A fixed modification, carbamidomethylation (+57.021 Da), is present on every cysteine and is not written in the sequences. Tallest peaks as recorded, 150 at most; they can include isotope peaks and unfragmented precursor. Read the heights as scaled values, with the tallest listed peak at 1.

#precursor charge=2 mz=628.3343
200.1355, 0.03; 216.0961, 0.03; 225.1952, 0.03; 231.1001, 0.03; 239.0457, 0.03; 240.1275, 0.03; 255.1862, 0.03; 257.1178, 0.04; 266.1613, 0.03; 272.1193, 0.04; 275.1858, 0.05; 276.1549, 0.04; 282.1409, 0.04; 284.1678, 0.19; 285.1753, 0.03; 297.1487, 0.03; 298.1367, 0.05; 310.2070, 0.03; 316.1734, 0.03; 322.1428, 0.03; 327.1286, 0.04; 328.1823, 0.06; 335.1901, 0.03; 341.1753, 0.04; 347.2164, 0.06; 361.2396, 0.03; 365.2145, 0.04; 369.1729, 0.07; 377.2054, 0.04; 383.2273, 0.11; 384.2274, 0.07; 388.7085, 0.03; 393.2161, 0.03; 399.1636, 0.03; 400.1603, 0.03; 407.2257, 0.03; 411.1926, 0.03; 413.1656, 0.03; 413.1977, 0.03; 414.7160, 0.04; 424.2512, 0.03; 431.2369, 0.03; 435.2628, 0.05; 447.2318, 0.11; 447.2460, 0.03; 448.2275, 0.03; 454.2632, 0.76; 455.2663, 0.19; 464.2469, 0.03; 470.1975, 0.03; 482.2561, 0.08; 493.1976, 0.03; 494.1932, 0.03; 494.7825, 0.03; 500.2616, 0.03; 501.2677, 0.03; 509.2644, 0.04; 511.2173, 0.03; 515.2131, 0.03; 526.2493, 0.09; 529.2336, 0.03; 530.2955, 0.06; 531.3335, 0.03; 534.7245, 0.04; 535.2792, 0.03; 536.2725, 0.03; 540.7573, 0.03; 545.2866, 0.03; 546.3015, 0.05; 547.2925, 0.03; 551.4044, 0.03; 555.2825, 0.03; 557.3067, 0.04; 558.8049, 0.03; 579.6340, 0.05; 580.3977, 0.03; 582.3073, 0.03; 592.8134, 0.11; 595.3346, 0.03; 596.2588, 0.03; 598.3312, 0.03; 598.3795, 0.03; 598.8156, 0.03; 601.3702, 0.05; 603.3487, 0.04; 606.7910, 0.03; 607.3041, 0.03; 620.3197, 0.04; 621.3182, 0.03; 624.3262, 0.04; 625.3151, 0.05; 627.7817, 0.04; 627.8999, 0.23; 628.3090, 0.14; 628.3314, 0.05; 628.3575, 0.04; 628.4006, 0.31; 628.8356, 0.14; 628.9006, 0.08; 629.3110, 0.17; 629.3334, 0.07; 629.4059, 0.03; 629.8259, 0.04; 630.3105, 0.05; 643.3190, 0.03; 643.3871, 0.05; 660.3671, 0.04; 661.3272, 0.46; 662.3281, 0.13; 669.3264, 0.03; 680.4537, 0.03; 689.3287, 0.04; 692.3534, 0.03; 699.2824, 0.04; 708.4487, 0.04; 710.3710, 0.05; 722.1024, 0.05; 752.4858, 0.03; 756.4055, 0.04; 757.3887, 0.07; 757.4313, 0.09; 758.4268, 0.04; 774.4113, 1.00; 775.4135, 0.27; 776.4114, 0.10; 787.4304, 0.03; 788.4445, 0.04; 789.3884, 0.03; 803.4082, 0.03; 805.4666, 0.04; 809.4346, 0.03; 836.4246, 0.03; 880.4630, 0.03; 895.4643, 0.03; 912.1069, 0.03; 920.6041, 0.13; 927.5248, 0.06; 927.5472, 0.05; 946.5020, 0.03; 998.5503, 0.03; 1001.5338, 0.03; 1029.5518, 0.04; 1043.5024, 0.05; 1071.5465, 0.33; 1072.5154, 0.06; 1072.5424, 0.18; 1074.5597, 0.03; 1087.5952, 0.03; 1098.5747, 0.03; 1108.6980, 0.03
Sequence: ALN[-17.0265]SIIDVYHK (75%)
Precursor neutral mass: 1254.654 Da
Peak annotations:
y2	284.1678
y3	447.2318
y4	546.3015
y5	661.3272
y6	774.4113
y9	1071.5465
y9++	536.2725
y10++	592.8134
b3	282.1409
b4	369.1729
b5	482.2561
b6	595.3346
b7	710.3710
b8	809.4346
b10++	555.2825
y2-H2O	266.1613
y5-H2O	643.3190
y6-H2O	756.4055
y6-NH3	757.3887
b5-H2O	464.2469
b7-H2O	692.3534
a5	454.2632
parent++	628.3314
internal LN[-17.0265]S	298.1367
internal IDV	328.1823
a5 13C	455.2663
y5 13C	662.3281
y6 13C	775.4135
y6 13C2	776.4114
y9 13C	1072.5424

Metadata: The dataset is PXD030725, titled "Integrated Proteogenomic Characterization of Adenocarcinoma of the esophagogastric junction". This sample is of Homo sapiens origin. Conditions of this sample: material: esophagogastric junction tissue. Peptides were generated by digestion with trypsin. Which instrument? autoflex.